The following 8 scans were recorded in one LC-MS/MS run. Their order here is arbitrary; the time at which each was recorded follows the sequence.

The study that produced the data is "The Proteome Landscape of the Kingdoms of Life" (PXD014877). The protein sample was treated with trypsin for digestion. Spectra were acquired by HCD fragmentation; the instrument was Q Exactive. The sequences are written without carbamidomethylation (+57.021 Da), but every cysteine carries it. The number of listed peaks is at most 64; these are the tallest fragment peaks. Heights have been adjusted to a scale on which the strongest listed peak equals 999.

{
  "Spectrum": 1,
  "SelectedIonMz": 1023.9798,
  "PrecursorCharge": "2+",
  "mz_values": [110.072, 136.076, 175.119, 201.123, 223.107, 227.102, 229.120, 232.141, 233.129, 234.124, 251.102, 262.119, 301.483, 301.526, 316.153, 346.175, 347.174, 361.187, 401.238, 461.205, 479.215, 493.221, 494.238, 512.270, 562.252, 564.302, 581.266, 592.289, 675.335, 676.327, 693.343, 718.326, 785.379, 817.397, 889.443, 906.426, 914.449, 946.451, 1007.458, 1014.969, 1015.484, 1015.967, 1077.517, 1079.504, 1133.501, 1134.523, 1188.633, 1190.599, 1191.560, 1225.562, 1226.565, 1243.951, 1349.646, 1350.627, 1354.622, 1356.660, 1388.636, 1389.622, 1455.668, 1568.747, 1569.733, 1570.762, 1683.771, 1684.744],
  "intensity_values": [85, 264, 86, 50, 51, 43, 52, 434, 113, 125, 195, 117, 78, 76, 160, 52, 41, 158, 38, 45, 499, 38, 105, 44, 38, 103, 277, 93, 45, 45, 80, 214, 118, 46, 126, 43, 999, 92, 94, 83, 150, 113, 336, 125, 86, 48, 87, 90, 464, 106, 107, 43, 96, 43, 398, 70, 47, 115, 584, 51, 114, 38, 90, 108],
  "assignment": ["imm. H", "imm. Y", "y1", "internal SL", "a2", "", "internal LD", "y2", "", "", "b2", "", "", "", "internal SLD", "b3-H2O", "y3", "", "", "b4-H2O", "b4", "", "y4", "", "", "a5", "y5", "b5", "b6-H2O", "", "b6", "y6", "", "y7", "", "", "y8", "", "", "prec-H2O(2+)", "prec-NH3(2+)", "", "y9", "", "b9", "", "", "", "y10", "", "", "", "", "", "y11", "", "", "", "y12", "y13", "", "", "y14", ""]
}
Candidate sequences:
#1 YSLDITYNYPVHSFDGR, 0.99
Retention time: 138.1 min

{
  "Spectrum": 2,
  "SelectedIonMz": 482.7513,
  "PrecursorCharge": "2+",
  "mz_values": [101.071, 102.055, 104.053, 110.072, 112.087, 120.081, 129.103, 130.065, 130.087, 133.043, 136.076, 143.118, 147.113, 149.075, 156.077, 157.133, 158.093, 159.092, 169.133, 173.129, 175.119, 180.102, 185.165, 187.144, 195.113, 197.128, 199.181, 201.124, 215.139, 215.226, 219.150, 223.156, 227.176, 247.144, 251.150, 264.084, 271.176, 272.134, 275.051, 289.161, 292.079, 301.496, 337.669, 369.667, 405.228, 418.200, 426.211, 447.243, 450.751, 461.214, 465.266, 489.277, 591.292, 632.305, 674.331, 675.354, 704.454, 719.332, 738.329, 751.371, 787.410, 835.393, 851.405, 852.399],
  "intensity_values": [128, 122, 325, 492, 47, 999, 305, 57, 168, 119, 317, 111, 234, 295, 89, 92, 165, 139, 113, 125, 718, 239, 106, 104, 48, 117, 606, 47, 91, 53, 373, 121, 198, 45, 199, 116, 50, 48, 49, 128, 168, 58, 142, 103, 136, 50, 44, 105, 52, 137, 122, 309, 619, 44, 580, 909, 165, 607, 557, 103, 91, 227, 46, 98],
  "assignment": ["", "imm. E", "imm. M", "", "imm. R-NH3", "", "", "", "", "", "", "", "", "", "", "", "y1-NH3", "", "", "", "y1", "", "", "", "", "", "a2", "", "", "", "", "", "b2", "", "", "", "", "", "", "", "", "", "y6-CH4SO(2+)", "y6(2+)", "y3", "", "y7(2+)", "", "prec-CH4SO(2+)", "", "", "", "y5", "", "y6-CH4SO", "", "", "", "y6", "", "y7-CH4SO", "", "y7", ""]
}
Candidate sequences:
#1 LLM(ox)GEVMR, 0.98
Retention time: 71.7 min

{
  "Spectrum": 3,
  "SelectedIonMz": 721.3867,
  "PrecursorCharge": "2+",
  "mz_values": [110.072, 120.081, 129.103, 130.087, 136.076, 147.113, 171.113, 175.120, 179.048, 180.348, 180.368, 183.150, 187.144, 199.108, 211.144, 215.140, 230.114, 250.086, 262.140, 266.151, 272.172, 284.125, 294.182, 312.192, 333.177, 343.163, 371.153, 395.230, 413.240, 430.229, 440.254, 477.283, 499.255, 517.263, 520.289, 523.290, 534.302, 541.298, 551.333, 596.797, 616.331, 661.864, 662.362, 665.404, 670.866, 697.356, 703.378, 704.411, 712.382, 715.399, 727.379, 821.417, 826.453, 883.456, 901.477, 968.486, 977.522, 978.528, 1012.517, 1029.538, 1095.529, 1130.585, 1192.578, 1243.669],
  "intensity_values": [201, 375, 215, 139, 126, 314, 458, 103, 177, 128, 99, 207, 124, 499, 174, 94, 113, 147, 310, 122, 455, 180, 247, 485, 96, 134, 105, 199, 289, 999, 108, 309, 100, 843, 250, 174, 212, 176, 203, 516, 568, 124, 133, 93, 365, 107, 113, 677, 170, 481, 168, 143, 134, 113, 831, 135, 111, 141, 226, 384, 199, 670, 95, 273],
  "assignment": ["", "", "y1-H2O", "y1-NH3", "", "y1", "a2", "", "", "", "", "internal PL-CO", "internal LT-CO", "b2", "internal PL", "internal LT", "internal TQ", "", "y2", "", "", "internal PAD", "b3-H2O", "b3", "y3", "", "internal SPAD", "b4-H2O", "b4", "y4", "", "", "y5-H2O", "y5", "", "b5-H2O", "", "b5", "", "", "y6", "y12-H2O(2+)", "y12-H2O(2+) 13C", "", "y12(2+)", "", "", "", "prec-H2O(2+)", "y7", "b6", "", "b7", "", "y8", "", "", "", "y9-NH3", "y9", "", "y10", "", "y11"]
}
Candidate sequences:
#1 TPLTQWVVSPADK, 0.99
Retention time: 126.7 min

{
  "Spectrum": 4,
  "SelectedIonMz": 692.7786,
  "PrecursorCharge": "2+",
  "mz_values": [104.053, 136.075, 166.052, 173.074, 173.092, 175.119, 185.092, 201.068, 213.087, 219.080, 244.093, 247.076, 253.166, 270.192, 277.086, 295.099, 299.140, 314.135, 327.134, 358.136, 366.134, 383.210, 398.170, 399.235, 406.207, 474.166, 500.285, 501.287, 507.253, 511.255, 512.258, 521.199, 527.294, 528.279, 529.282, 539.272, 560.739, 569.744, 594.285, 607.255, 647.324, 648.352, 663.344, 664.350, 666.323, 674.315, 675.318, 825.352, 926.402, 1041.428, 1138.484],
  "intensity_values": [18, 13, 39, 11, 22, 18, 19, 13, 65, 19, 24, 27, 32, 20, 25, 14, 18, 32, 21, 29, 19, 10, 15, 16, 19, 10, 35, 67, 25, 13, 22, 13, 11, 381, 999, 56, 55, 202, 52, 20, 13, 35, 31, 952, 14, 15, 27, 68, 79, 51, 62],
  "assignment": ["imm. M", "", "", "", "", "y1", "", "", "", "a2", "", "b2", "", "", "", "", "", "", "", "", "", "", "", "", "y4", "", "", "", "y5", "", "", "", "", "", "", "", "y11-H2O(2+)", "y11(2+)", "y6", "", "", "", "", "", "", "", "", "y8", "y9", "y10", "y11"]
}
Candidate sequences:
#1 MDPDTCASTGSSR, 0.99
Retention time: 30.7 min

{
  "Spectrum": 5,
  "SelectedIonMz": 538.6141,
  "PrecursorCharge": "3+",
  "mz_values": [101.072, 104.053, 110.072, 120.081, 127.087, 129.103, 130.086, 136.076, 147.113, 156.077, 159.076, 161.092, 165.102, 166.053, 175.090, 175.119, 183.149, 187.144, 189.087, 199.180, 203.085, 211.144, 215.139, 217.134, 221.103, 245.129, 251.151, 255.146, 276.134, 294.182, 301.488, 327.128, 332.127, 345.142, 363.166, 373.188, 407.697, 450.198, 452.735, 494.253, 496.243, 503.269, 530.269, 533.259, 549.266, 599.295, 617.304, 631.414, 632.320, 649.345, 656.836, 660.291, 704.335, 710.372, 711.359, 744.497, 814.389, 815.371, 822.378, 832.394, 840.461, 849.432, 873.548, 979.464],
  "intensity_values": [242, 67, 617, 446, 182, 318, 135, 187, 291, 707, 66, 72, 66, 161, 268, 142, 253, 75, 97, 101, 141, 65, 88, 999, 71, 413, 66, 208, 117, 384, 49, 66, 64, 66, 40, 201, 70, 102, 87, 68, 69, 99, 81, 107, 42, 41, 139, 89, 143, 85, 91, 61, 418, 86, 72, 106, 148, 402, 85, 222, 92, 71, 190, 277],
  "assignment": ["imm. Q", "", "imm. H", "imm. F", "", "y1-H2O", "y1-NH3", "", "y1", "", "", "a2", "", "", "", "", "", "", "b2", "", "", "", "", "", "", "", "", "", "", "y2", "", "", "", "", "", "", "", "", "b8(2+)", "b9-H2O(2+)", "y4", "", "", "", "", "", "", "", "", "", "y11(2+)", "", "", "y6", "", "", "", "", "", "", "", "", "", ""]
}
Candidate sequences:
#1 TSIHSLHQTISDFK, 0.99
Retention time: 80.3 min

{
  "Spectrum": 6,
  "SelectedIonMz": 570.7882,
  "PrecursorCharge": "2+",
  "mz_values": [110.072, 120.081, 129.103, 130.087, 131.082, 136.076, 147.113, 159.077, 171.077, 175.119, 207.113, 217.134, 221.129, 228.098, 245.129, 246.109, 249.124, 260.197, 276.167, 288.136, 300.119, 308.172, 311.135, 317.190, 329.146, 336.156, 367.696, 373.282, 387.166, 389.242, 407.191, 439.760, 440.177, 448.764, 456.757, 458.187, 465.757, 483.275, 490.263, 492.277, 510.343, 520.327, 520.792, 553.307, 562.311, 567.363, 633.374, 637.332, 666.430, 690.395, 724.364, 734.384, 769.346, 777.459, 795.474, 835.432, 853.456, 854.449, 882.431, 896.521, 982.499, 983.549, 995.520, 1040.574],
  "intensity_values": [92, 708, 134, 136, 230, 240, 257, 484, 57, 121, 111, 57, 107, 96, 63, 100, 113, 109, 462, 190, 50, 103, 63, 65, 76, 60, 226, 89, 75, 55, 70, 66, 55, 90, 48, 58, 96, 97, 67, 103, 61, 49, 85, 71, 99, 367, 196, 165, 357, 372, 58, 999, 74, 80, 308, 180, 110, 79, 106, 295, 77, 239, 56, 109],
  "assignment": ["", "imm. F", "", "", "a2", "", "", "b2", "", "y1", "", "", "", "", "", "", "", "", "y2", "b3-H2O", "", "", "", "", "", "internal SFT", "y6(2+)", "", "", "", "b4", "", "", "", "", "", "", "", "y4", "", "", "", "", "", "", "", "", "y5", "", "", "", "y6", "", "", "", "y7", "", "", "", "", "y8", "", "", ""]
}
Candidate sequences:
#1 ASFTPFVDTR, 0.99
Retention time: 108.2 min

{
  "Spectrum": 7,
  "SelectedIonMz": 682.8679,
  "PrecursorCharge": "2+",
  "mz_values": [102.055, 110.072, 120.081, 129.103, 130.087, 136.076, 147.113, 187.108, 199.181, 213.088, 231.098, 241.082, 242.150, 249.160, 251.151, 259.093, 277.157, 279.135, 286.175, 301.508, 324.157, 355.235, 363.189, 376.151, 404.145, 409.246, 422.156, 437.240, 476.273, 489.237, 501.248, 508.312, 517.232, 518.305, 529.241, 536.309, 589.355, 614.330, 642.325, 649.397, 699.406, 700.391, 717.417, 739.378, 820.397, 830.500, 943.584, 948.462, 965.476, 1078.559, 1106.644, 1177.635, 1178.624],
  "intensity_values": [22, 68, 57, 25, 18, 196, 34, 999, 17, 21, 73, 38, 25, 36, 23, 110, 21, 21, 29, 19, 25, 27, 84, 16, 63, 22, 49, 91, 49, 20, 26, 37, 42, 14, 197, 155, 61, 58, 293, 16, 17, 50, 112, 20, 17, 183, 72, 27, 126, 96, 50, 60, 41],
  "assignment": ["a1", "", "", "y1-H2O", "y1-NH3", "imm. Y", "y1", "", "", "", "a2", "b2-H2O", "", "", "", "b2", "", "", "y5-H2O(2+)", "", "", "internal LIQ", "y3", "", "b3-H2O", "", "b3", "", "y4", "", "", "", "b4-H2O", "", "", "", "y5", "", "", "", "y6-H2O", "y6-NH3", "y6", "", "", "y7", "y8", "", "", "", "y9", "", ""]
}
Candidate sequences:
#1 EEYLIQLLSEK, 0.99
Retention time: 172.2 min

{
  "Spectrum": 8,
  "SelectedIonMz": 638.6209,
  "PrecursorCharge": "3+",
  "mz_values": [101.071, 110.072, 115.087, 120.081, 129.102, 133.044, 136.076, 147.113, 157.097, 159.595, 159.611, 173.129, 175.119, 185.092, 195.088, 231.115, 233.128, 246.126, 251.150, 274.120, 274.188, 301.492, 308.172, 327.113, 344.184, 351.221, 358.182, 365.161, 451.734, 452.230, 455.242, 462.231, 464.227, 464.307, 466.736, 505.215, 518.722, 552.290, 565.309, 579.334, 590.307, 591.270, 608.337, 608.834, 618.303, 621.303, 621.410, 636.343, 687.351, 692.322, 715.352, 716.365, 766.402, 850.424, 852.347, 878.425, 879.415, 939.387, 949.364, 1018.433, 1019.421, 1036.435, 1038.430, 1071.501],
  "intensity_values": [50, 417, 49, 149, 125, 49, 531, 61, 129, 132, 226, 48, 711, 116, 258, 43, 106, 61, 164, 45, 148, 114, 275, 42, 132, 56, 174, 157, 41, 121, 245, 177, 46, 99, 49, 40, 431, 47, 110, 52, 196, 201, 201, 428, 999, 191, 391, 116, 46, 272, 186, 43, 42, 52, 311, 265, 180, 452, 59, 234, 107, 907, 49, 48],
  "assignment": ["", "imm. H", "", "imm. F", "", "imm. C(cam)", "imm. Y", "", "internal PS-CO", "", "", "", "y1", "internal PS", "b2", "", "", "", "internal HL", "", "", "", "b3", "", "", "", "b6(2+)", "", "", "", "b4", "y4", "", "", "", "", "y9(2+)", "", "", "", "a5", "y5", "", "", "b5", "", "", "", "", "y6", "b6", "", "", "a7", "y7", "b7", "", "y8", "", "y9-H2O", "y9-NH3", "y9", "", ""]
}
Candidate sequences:
#1 GHLFYPYPSCTETADR, 0.99
Retention time: 93.5 min